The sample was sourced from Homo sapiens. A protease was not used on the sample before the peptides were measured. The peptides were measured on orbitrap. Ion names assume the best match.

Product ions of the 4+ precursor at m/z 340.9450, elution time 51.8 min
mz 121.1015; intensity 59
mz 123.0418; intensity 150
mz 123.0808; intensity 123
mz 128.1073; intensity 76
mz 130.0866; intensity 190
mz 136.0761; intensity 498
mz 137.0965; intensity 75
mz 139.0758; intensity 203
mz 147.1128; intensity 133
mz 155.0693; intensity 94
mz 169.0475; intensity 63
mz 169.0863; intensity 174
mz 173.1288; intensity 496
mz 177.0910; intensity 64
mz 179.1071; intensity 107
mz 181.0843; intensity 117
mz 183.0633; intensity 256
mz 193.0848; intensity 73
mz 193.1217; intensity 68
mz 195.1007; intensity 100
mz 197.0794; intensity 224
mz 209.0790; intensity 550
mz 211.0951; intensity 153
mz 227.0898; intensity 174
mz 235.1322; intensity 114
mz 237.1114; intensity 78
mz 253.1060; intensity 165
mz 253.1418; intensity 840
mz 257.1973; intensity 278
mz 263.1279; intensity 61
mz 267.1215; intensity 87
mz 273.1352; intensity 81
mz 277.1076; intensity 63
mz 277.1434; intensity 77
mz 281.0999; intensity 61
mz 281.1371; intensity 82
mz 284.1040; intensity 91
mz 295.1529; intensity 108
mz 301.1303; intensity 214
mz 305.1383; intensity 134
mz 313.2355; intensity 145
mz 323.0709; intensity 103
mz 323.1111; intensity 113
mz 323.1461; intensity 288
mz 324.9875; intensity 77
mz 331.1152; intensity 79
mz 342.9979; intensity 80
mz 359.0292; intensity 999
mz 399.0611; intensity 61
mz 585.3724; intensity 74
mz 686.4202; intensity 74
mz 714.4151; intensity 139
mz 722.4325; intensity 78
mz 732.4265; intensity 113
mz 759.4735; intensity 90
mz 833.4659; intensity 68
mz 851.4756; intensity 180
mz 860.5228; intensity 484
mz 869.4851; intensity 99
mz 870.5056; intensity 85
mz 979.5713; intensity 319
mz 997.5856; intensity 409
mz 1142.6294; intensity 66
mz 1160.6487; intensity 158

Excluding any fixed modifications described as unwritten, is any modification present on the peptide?
No modifications to list.

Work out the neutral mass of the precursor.
Computed: 1359.751 Da. Method: (m/z − 1.00728) × 4.

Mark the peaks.
y1: 147.1128
y6: 759.4735
y7: 860.5228
y8: 997.5856
y9: 1160.6487
y1-NH3: 130.0866
y8-H2O: 979.5713
y9-H2O: 1142.6294
a2: 173.1288
immonium Y: 136.0761

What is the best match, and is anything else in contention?
SIYHTTRLLEK (very high, 99%)

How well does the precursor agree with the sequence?
The error is -0.1 ppm relative to the theoretical m/z of 340.9450.

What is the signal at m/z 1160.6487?
The peak at m/z 1160.6487 is y9: the last 9 residues (YHTTRLLEK), charge 1+.

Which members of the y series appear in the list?
y1, y6, y7, y8 and y9.